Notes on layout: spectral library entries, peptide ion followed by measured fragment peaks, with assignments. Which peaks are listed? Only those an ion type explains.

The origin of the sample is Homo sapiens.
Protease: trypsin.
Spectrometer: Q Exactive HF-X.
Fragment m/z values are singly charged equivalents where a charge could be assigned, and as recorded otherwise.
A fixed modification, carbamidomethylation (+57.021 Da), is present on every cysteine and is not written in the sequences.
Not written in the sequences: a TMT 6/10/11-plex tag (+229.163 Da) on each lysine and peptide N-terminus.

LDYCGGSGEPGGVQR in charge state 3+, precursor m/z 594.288
-----
* 102.055 = 13 E immonium
* 112.087 = 8 R-17 immonium
* 133.043 = 13 C(cam) immonium
* 136.076 = 29 Y immonium
* 158.093 = 17 y1-17
* 175.119 = 58 y1
* 230.171 = 75 whole tag
* 343.255 = 11 b1
* 458.283 = 52 b2
* 516.290 = 30 y5
* 613.344 = 100 y6
* 621.346 = 20 b3
* 781.377 = 16 b4
* 838.399 = 9 b5
* 895.420 = 8 b6
-----
Probability: 0.99